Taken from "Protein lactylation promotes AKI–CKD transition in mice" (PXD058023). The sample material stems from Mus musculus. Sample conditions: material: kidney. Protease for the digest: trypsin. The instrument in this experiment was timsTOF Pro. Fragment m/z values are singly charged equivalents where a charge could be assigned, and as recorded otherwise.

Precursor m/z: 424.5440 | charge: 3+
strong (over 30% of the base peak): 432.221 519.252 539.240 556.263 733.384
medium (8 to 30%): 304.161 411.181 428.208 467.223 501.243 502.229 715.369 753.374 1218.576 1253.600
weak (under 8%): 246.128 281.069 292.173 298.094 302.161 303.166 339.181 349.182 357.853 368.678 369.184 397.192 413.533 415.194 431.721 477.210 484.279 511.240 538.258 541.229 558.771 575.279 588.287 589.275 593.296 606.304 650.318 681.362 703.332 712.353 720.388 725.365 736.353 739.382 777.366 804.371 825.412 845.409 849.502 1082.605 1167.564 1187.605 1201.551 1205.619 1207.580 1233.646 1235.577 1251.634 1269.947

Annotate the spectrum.
y2 at 304.161 | y3 at 432.221 | y4 at 519.252 | y5 at 733.384 | b2 at 298.094 | b3 at 411.181 | b4 at 539.240 | b5 at 753.374 | y3-NH3 at 415.194 | y4-H2O at 501.243 | y4-NH3 at 502.229 | y5-H2O at 715.369 | y8-H2O 2+ at 558.771 | b5-NH3 2+ at 368.678

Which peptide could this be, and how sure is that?
1. HC[+57.0215]IQK[+86.0368]SQER (0.90)